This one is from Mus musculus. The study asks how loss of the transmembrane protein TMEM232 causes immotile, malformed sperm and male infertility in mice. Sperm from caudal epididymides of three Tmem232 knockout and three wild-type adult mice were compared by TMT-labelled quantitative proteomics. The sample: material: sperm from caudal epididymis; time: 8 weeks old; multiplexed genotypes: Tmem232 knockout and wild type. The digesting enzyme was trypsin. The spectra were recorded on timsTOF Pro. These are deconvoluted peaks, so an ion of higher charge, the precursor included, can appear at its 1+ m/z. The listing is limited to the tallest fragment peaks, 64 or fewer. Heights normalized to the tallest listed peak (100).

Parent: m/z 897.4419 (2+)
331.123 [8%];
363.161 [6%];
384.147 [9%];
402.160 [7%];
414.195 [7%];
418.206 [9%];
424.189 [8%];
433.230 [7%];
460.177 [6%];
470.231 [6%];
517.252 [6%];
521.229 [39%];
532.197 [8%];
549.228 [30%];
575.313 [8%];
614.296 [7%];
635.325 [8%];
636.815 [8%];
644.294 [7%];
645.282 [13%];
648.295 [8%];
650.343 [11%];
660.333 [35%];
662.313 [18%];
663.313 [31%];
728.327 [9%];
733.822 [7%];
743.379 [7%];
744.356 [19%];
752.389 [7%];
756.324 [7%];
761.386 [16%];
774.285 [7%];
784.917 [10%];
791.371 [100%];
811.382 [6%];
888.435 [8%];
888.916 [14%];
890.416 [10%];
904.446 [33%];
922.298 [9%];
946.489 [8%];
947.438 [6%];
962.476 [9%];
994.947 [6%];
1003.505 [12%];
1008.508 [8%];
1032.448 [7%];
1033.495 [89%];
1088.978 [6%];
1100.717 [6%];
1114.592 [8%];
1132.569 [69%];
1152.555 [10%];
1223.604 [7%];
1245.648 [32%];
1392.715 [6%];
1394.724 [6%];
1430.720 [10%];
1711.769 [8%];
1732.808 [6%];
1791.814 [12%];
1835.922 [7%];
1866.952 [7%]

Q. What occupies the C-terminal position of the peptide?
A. Arginine, symbol R.

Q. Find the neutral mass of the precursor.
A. Mass (neutral) 1792.869 Da, computed as (m/z − 1.00728) × 2.

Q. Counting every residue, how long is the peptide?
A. Length: 15 residues.

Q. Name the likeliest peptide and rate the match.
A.
1. ADSQFLVEIMEINER [0.99]

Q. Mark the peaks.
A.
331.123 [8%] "internal-DSQ";
363.161 [6%] "unassigned";
384.147 [9%] "b4-H2O";
402.160 [7%] "b4";
414.195 [7%] "unassigned";
418.206 [9%] "y3";
424.189 [8%] "unassigned";
433.230 [7%] "unassigned";
460.177 [6%] "unassigned";
470.231 [6%] "unassigned";
517.252 [6%] "y8++";
521.229 [39%] "unassigned";
532.197 [8%] "b5-NH3";
549.228 [30%] "b5";
575.313 [8%] "unassigned";
614.296 [7%] "unassigned";
635.325 [8%] "unassigned";
636.815 [8%] "unassigned";
644.294 [7%] "b6-H2O";
645.282 [13%] "b6-NH3";
648.295 [8%] "unassigned";
650.343 [11%] "unassigned";
660.333 [35%] "y5";
662.313 [18%] "b6";
663.313 [31%] "unassigned";
728.327 [9%] "unassigned";
733.822 [7%] "unassigned";
743.379 [7%] "b7-H2O";
744.356 [19%] "b7-NH3";
752.389 [7%] "unassigned";
756.324 [7%] "unassigned";
761.386 [16%] "b7";
774.285 [7%] "unassigned";
784.917 [10%] "unassigned";
791.371 [100%] "y6";
811.382 [6%] "unassigned";
888.435 [8%] "precursor-H2O++";
888.916 [14%] "precursor-NH3++";
890.416 [10%] "b8";
904.446 [33%] "y7";
922.298 [9%] "unassigned";
946.489 [8%] "unassigned";
947.438 [6%] "unassigned";
962.476 [9%] "unassigned";
994.947 [6%] "unassigned";
1003.505 [12%] "b9";
1008.508 [8%] "unassigned";
1032.448 [7%] "unassigned";
1033.495 [89%] "y8";
1088.978 [6%] "unassigned";
1100.717 [6%] "unassigned";
1114.592 [8%] "unassigned";
1132.569 [69%] "y9";
1152.555 [10%] "unassigned";
1223.604 [7%] "unassigned";
1245.648 [32%] "y10";
1392.715 [6%] "y11";
1394.724 [6%] "unassigned";
1430.720 [10%] "unassigned";
1711.769 [8%] "unassigned";
1732.808 [6%] "unassigned";
1791.814 [12%] "unassigned";
1835.922 [7%] "unassigned";
1866.952 [7%] "unassigned"

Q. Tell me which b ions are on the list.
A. b4, b5, b6, b7, b8 and b9.

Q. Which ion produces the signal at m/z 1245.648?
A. m/z 1245.648 = y10; the last 10 residues (LVEIMEINER), charge 1+.

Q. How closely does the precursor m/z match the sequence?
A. The calculated m/z is 897.4406, so the error is +1.5 ppm.